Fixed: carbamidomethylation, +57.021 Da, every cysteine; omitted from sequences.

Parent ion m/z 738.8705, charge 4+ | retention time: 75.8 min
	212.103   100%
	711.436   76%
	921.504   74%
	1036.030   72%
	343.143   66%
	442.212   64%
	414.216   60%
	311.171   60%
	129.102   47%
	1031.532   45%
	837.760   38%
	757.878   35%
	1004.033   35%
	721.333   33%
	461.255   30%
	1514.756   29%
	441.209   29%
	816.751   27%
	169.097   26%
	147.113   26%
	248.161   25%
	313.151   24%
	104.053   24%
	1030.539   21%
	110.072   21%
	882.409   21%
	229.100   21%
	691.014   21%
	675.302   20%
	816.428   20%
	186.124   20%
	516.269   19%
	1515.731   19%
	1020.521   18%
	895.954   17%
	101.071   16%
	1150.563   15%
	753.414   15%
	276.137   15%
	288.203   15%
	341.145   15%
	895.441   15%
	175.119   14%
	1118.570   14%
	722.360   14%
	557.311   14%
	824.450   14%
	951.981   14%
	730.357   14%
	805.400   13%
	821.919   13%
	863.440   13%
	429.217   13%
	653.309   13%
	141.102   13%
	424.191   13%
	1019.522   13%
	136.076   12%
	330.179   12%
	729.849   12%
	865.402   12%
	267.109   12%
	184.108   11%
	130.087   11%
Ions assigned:
y1	147.11
y2	248.16
y6	753.41
y7	824.45
y8	921.50
y8 2+	461.26
y13	1514.76
y13 2+	757.88
y14 2+	821.92
y15 2+	895.44
y16 2+	951.98
y18 2+	1036.03
y18 3+	691.01
y21 3+	805.40
y22 3+	837.76
b2	229.10
b3	343.14
b4	442.21
b6	653.31
b8	882.41
y1-H2O	129.10
y1-NH3	130.09
y15-CH4SO 2+	863.44
y18-CH4SO 2+	1004.03
a4	414.22
internal-PA-CO	141.10
internal-PA	169.10
internal-PN-CO	184.11
internal-PN	212.10
internal-EH	267.11
internal-M(ox)K	276.14
internal-PNV	311.17
internal-PNT	313.15
internal-PAIM(ox)	429.22
internal-PNTQ	441.21
internal-PAIM(ox)K	557.31
imm. Q	101.07
imm. M	104.05
imm. H	110.07
imm. Y	136.08
Best candidate: MPNVPNTQPAIM(ox)KPTEEHPAYTQITK
Confidence in the match: confident, 99%
Modifications: oxidation on M12
Protein match: Secretory carrier-associated membrane protein 1 (Scamp1, Q8K021)
Location: 53-78
Protein's organism: Mus musculus
Order not shown by the fragments: M1-P2, T7-Q8, P9-A10, P14-H18, Y21-I24

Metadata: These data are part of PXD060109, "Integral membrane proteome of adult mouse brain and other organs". The sample derives from Mus musculus. Sample conditions: genotype: wild type; material: spleen; extract: integral membrane fraction (carbonate-extracted); time: adult. Proteins were subjected to digestion with trypsin.